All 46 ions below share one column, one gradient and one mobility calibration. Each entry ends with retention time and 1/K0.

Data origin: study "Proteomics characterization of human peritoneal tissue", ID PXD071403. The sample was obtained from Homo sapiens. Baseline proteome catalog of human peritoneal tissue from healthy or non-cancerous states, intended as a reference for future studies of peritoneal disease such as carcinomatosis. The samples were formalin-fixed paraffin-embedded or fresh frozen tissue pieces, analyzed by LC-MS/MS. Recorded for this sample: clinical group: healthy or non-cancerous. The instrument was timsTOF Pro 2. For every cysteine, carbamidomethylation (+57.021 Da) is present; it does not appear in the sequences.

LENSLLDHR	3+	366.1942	33.1	0.707
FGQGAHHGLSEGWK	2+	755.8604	29.1	1.029
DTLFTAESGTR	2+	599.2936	45.4	0.911
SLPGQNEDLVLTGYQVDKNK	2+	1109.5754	60.2	1.201
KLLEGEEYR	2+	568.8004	27.6	0.938
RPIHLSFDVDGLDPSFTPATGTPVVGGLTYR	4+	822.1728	80.9	0.889
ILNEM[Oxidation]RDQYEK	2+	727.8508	22.5	0.995
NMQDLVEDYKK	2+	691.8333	48.1	0.994
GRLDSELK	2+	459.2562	21.9	0.847
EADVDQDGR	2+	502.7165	13.2	0.833
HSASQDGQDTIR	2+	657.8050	13.6	0.912
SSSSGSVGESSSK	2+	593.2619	3.9	0.859
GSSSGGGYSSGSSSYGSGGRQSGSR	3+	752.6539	17.7	0.954
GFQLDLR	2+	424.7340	60.9	0.792
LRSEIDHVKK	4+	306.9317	13.5	0.661
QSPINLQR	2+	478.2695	32.4	0.819
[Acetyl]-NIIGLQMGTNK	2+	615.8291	54.0	0.937
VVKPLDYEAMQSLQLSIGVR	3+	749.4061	79.5	0.930
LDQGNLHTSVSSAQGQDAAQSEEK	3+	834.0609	32.2	0.942
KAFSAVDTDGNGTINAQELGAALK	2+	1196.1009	68.9	1.298
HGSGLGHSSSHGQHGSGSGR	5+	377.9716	3.0	0.751
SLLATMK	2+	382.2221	39.6	0.746
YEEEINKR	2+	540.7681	17.0	0.889
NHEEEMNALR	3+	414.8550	23.9	0.732
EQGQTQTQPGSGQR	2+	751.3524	11.6	0.962
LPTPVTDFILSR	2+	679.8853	80.7	0.982
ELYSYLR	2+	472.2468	52.5	0.835
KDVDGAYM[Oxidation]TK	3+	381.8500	14.4	0.721
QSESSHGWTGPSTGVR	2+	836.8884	28.2	1.078
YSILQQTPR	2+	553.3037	44.1	0.893
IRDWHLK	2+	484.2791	24.7	0.846
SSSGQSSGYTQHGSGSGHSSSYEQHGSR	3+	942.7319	14.6	0.992
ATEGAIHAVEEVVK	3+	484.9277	55.0	0.764
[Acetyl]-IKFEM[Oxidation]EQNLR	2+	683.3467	45.5	0.985
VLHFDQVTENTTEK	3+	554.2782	42.0	0.804
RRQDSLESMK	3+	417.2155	16.6	0.753
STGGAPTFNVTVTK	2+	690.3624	47.6	0.951
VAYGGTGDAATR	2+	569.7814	21.0	0.889
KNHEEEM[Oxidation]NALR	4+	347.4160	10.9	0.663
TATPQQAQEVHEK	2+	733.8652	16.5	1.026
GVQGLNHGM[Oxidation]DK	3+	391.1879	14.0	0.693
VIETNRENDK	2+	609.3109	9.4	0.896
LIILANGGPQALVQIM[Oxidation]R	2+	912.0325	77.8	1.107
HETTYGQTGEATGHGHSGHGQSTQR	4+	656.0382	11.9	0.890
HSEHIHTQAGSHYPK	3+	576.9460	11.4	0.859
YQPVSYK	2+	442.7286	25.9	0.797